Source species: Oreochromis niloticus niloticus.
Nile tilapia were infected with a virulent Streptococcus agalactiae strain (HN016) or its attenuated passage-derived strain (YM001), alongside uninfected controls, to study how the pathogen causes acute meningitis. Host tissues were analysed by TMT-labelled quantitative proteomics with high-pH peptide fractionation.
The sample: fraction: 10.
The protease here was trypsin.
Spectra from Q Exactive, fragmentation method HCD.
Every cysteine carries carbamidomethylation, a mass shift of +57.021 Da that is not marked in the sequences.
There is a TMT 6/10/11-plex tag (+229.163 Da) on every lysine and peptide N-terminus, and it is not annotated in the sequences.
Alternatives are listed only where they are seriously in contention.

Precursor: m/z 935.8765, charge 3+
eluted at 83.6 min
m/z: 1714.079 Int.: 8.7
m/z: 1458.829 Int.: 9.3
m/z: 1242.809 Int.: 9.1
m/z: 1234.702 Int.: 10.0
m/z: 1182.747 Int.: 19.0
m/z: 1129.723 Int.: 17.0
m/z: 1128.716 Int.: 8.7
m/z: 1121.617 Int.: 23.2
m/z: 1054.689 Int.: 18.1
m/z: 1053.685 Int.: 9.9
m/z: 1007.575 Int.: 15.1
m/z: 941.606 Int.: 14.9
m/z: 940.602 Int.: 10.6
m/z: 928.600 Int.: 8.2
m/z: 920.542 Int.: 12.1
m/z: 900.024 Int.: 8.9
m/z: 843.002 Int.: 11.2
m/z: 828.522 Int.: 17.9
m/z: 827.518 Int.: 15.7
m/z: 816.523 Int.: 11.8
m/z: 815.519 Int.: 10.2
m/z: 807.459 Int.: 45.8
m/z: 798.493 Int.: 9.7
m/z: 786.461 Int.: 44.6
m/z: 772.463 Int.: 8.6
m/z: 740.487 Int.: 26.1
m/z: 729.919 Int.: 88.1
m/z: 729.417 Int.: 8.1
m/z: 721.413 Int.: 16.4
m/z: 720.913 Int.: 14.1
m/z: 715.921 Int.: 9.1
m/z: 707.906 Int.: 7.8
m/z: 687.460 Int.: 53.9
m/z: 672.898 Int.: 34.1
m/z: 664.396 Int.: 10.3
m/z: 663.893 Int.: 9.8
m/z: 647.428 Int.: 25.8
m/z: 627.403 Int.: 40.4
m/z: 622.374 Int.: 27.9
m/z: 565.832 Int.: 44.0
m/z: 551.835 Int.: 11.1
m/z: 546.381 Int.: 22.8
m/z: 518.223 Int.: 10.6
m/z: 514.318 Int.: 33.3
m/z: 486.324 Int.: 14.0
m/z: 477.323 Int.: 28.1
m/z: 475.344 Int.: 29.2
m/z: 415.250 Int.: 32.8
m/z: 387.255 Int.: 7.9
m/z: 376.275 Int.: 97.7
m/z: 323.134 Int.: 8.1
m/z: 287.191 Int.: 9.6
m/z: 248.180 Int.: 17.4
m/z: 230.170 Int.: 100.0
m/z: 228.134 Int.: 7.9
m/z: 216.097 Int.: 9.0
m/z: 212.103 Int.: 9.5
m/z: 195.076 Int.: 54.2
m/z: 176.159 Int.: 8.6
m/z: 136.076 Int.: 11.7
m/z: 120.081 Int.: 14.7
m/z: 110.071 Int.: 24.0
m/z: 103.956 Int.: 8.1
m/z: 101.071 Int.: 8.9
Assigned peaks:
376.275 → y1 +K
475.344 → y2 +V
546.381 → y3 +A
647.428 → y4 +T
807.459 → y5 +C
920.542 → y6 +I
1007.575 → y7 +S
1121.617 → y8 +N
1234.702 → y9 +L
565.832 → b7²⁺
622.374 → b8²⁺ +L
672.898 → b9²⁺ +T
1458.829 → b10 +N
729.919 → b10²⁺
786.461 → b11²⁺ +L
843.002 → b12²⁺ +L
900.024 → b13²⁺ +N
663.893 → b9-H2O²⁺
720.913 → b10-H2O²⁺
216.097 → internal-TN
228.134 → internal-NL
101.071 → immonium Q
230.170 → cleaved tag
664.396 → b9-H2O²⁺ isotope
721.413 → b10-H2O²⁺ isotope
ID: KAQGTGELTNLLNSICTAVK (prob. 0.99)
Mods: only the fixed ones
Molecular formula: C113[13C]12H216N29[15N]3O37S
Monoisotopic mass: 2804.6038 Da
Error: +1.4 ppm
Bond coverage: 13 of 19
Taxon: Oreochromis niloticus
Order taken from the database: K1-E7
Further peaks fit a co-eluting peptide: GQVLISLIQPITK [z=2] - b2 415.250, y2 477.323, b3 514.318, b4 627.403, y4 687.460, b5 740.487, y5 815.519, b6 827.518, y6 928.600, b7 940.602, b8 1053.685, y8 1128.716